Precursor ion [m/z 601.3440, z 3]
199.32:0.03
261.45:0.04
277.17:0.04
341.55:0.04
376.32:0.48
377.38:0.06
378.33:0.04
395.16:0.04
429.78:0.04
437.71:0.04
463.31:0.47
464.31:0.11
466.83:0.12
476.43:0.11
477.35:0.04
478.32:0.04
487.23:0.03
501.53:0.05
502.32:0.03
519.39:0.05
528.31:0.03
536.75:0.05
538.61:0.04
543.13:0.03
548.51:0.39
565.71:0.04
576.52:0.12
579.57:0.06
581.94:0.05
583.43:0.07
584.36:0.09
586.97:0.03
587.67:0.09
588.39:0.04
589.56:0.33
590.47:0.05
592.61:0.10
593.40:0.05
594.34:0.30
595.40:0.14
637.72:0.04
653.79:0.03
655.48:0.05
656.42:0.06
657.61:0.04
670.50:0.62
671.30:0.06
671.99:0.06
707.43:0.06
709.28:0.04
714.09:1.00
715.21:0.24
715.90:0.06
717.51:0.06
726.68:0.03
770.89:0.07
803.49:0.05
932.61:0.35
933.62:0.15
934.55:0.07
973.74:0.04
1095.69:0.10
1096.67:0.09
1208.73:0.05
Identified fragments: y1+ at 376.32, y2+ at 463.31, y3+ at 594.34, y4+ at 707.43, b4+ at 656.42, b5+ at 803.49, b6+ at 932.61, b6++ at 466.83, b7+ at 1095.69, b7++ at 548.51, b8+ at 1208.73, b9++ at 670.50, b10++ at 714.09, y3-H2O+ at 576.52, y1+ M+1 at 377.38, y2+ M+1 at 464.31, y3+ M+1 at 595.40, b6+ M+1 at 933.62
Interpretation: (+229.16)-LELAFEYLMSK(+229.16), 99%
Chemical formula: C79[13C]8H138N14[15N]2O22S | Calculated monoisotopic mass: 1801.0101 Da | Mass error: +0.0 ppm

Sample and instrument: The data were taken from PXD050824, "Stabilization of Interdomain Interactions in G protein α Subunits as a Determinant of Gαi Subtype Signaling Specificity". Taxon: Homo sapiens. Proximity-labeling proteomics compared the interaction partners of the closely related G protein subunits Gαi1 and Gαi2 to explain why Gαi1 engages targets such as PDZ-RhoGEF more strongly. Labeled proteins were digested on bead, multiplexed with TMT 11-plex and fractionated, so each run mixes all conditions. Enzyme used for proteolysis: trypsin. The spectra come from Orbitrap Fusion, and fragmentation was by CID. Expect fragment mass errors of up to 0.5 m/z.